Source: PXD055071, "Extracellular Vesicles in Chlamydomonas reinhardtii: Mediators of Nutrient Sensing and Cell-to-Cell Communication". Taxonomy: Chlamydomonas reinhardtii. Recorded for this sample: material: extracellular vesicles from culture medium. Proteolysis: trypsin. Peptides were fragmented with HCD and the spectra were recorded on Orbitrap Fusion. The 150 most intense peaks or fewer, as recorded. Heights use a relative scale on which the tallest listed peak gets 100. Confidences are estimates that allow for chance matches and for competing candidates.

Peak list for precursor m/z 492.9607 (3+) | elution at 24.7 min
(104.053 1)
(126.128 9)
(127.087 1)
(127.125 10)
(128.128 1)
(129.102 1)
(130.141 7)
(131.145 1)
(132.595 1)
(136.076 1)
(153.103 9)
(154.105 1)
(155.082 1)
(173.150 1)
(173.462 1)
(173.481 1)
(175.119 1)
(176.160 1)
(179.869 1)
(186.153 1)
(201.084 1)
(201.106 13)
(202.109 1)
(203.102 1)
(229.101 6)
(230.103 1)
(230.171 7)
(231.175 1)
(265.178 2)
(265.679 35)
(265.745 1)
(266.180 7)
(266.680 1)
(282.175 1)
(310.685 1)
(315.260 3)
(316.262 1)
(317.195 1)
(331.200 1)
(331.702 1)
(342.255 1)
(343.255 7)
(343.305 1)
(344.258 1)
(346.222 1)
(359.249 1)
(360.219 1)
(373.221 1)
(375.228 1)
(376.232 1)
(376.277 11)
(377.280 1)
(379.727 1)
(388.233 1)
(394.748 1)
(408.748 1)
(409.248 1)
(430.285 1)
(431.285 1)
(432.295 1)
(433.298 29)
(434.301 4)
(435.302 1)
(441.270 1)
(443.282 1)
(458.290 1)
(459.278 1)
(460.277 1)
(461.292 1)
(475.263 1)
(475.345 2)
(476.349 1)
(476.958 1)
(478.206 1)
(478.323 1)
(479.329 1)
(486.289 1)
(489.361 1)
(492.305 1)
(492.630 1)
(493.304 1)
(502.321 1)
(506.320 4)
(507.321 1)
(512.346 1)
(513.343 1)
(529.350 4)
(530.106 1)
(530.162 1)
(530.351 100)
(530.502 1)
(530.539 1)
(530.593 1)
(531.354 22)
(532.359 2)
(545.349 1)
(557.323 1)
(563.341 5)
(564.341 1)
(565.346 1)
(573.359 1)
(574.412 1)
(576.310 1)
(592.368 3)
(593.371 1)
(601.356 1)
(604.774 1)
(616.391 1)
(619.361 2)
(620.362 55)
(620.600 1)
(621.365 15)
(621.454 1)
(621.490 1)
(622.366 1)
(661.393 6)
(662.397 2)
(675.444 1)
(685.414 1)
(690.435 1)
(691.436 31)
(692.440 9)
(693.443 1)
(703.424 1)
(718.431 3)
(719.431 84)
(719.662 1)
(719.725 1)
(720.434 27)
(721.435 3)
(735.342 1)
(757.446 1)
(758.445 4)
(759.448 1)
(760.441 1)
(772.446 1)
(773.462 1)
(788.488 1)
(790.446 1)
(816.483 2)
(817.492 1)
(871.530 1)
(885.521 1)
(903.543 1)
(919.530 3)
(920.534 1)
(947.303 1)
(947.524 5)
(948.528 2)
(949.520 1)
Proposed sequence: (+229.16)-IYGGVPMPGK(+229.16)
Confidence in the match: confident
Modified residues: a TMT 6/10/11-plex tag on the N-terminus and a TMT 6/10/11-plex tag on K10; Elemental formula: C63[13C]8H115N13[15N]2O16S; Calculated monoisotopic mass: 1475.8576 Da; Matched intensity: 87%; Bond coverage: 9 of 9; Protein: Fungal lipase-type domain-containing protein (CHLRE_09g390615v5, A0A2K3DE56); Protein's organism: Chlamydomonas reinhardtii
Peak labels: Imm-M = 104.053, tag reporter = 126.128, internal-PG-CO = 127.087, tag reporter = 127.125, tag reporter = 128.128, tag reporter = 130.141, tag reporter = 131.145, Imm-Y = 136.076, internal-PG = 155.082, internal-PM-CO = 201.106, internal-PM-CO isotope = 202.109, internal-PM = 229.101, internal-PM isotope = 230.103, tag ion = 230.171, tag ion isotope = 231.175, y3++ = 265.679, y3++ isotope = 266.180, y3++ 2nd isotope = 266.680, a1 = 315.260, a1 isotope = 316.262, y4++ = 331.200, y4++ isotope = 331.702, b1 = 343.255, b1 isotope = 344.258, y1-NH3 = 359.249, y1 = 376.277, y1 isotope = 377.280, y5++ = 379.727, y2 = 433.298, y2 isotope = 434.301, y2 2nd isotope = 435.302, a2 = 478.323, a2 isotope = 479.329, b2 = 506.320, b2 isotope = 507.321, y3 = 530.351, b3 = 563.341, b3 isotope = 564.341, b3 2nd isotope = 565.346, a4 = 592.368, a4 isotope = 593.371, b4 = 620.362, b4 isotope = 621.365, b4 2nd isotope = 622.366, y4 = 661.393, y4 isotope = 662.397, a5 = 691.436, a5 isotope = 692.440, a5 2nd isotope = 693.443, b5 = 719.431, b5 isotope = 720.434, b5 2nd isotope = 721.435, y5 = 758.445, y5 isotope = 759.448, a6 = 788.488, b6 = 816.483, b6 isotope = 817.492, a7 = 919.530, a7 isotope = 920.534, b7 = 947.524, b7 isotope = 948.528